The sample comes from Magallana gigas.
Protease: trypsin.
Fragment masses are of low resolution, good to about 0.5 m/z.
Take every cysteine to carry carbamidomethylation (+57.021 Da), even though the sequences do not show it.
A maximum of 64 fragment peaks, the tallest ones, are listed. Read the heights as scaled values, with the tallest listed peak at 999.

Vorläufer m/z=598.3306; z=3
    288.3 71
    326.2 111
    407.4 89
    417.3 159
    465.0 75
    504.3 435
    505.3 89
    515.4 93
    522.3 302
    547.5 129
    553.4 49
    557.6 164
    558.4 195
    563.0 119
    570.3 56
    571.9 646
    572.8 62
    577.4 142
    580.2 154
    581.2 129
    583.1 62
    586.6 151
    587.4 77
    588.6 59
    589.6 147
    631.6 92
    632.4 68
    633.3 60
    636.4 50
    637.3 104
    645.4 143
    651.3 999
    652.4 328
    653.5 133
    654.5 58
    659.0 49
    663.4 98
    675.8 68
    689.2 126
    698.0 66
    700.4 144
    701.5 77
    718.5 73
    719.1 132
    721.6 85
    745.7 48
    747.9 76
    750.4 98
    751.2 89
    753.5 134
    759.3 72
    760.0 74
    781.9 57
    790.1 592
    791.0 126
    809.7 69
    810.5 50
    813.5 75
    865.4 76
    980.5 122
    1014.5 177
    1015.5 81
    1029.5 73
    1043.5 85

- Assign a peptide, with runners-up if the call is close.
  {"FKPTLILDDVFSELR": "secure, 99%"}

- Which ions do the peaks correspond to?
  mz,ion
288.3,y2
417.3,y3
504.3,y4
651.3,y5
326.2,y5 2+
750.4,y6
865.4,y7
980.5,y8
547.5,y9 2+
759.3,y13 2+
587.4,b5
700.4,b6
813.5,b7
407.4,b7 2+
465.0,b8 2+
1043.5,b9
522.3,b9 2+
571.9,b10 2+
645.4,b11 2+
689.2,b12 2+
753.5,b13 2+
570.3,b5-NH3
563.0,b10-H2O 2+
636.4,b11-H2O 2+
505.3,y4 isotope
652.4,y5 isotope
701.5,b6 isotope

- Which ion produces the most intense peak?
  At m/z 651.3 the ion is y5, which denotes the last 5 residues (FSELR), charge 1+.

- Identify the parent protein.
  TIR domain-containing protein (A0A8W8JEU7), residues 49 to 63; number of other genes with the same peptide: 2.

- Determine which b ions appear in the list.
  b5, b6, b7, b8, b9, b10, b11, b12 and b13.